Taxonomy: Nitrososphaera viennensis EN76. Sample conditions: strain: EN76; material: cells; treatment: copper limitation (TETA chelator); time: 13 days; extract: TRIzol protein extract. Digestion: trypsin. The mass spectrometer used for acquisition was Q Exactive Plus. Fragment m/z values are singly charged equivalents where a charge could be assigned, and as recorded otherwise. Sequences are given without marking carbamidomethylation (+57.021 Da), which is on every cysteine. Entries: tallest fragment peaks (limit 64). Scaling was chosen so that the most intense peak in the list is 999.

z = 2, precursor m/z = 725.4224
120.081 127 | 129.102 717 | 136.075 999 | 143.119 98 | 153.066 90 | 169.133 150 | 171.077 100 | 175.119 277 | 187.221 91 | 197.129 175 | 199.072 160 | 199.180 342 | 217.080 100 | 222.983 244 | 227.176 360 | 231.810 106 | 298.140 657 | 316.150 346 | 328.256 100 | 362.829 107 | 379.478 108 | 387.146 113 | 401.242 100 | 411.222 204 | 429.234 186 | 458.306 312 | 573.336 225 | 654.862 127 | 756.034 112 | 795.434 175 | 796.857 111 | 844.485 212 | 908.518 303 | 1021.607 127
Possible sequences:
- ESVILIFEKLMK [strong]
Error: -0.7 ppm; Explained intensity: 40%; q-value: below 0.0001; Protein: Glutamyl-tRNA(Gln) amidotransferase subunit E (gatE, A0A060HG15); Residues: 556-567
Labelled peaks:
120.081: F immonium
129.102: y1-H2O
199.072: b2-H2O
217.080: b2
298.140: b3-H2O
316.150: b3
411.222: b4-H2O
429.234: b4
795.434: y6
908.518: y7
1021.607: y8